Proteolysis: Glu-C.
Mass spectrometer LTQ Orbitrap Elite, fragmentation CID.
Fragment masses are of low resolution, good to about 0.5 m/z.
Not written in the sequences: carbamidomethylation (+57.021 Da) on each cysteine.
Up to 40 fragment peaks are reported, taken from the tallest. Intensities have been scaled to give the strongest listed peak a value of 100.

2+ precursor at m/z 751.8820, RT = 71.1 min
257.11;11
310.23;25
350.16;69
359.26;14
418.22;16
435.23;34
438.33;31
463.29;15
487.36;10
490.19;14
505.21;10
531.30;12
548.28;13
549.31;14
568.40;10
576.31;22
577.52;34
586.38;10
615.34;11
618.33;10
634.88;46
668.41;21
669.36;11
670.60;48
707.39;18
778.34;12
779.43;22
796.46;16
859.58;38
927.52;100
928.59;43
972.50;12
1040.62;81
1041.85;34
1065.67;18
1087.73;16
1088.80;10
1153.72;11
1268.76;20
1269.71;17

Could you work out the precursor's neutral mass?
Mass (neutral) 1501.749 Da, computed as (m/z − 1.00728) × 2.

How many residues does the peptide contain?
12 residues.

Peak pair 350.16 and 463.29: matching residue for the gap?
The match is leucine or isoleucine (L/I): gap 113.13, residue mass 113.08.

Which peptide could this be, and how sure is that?
YADILMQTEKKY, probability 99%

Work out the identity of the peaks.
{"y7": 927.52, "y8": 1040.62, "b3": 350.16, "y11²⁺": 670.60, "y10²⁺": 634.88, "y7 13C": 928.59, "y9²⁺": 577.52, "a4": 435.23, "y3": 438.33, "y2": 310.23, "y6-NH3": 779.43, "b5": 576.31, "y5": 668.41, "y10": 1268.76, "b6": 707.39, "b9": 1065.67, "y10 13C": 1269.71, "y6": 796.46, "b4": 463.29, "y4-H2O": 549.31, "a5": 548.28, "y5 13C": 669.36, "y9": 1153.72, "y9-H2O²⁺": 568.40}

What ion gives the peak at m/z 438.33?
m/z 438.33 corresponds to y3, i.e. the last 3 residues (KKY), charge 1+.

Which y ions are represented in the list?
y2, y3, y5, y6, y7, y8, y9, y10 and y11.

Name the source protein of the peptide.
Small ribosomal subunit protein uS5 (rps2, O74892), residues 242 to 253.

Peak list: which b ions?
b3, b4, b5, b6 and b9.